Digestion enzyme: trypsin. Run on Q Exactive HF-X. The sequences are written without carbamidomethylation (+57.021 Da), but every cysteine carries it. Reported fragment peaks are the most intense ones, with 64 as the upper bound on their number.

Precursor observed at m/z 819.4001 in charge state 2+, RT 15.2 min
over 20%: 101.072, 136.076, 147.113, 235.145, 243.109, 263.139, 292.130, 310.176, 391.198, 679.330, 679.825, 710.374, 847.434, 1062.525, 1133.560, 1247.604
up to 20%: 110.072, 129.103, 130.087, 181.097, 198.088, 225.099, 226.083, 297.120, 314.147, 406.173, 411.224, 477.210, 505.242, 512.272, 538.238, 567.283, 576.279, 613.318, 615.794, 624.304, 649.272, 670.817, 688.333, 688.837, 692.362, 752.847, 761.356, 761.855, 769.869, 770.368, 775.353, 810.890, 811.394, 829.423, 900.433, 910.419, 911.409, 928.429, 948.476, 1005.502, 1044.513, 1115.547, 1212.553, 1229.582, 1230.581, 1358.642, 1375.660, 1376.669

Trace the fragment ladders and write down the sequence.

Converting the precursor at m/z 819.4001 (2+) to neutral mass gives 1636.786 Da.

Reading the y ions from the C-terminus, with water plus a proton (19.018) as the start:
y1 147.113: +128.095 = K
y2 310.176: +163.063 = Y
y3 411.224: +101.048 = T
y4 512.272: +101.048 = T
y5 613.318: +101.046 = T
y6 710.374: +97.056 = P
y7 847.434: +137.060 = H
y8 948.476: +101.042 = T
y9 1005.502: +57.026 = G
y10 1062.525: +57.023 = G
y11 1133.560: +71.035 = A
y12 1247.604: +114.044 = N
y13 1375.660: +128.056 = Q
MH+ minus the last y ion: 262.13 = tentatively V + Y, order unknown

b ions: N-terminus first, starting mass one proton (1.007):
b2 263.139: +262.132 = tentatively V + Y, order unknown
b3 391.198: +128.059 = Q
b4 505.242: +114.044 = N
b5 576.279: +71.037 = A
b? 928.429: +352.150 = unidentified residues

From these steps alone: (262.132 Da)QNAGGTHPTTTYK.

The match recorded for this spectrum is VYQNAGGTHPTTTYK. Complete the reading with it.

262.132: VY, 262.132 by calculation
Total: 1636.785 Da calculated, 1636.786 Da from the precursor.

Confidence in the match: almost certain, 99%
Identified fragments: immonium Q (101.072), immonium H (110.072), y1-18 (129.103), y1-17 (130.087), immonium Y (136.076), y1 (147.113), a2 (235.145), internal QN (243.109), b2 (263.139), internal YQ (292.130), y2 (310.176), internal QNA (314.147), b3 (391.198), internal YQN (406.173), y3 (411.224), internal YQNA (477.210), b4 (505.242), y4 (512.272), y11^2 (567.283), b5 (576.279), y5 (613.318), y12-17^2 (615.794), y12^2 (624.304), y13-18^2 (679.330), y13-17^2 (679.825), y13^2 (688.333), y13^2 iso1 (688.837), y6-18 (692.362), y6 (710.374), y14-17^2 (761.356), y14-17^2 iso1 (761.855), y14^2 (769.869), y14^2 iso1 (770.368), parent-17^2 (810.890), parent-17^2 iso1 (811.394), y7-18 (829.423), y7 (847.434), a9 (900.433), b9-18 (910.419), b9-17 (911.409), b9 (928.429), y8 (948.476), y9 (1005.502), y10-18 (1044.513), y10 (1062.525), y11-18 (1115.547), y11 (1133.560), y12-18 (1229.582), y12-17 (1230.581), y12 (1247.604), y13-17 (1358.642), y13 (1375.660), y13 iso1 (1376.669)